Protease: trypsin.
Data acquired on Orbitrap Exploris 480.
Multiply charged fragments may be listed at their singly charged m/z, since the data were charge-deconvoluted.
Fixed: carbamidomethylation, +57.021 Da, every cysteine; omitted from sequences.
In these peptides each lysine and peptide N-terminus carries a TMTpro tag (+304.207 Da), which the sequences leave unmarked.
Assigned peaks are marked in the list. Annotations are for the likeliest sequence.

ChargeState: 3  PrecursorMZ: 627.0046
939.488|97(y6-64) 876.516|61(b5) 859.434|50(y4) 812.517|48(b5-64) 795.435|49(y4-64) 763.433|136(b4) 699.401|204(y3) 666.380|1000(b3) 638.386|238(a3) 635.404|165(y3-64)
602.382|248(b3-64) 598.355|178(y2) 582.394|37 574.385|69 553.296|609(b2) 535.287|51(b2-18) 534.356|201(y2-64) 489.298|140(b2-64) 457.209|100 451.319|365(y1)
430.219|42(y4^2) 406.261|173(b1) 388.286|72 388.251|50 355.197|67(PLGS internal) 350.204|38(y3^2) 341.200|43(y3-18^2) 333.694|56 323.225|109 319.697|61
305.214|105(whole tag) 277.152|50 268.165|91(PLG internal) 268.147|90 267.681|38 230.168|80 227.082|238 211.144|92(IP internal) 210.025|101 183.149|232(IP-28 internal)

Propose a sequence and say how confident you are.
TM(ox)IPLGSCTM(ox)K
Estimated confidence: very high, 99%

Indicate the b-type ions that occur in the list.
b1, b2, b3, b4 and b5.

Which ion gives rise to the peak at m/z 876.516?
m/z: 876.516 | Ion: b5 | Description: the first 5 residues (TMIPL), charge 1+

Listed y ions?
y1, y2, y3 and y4.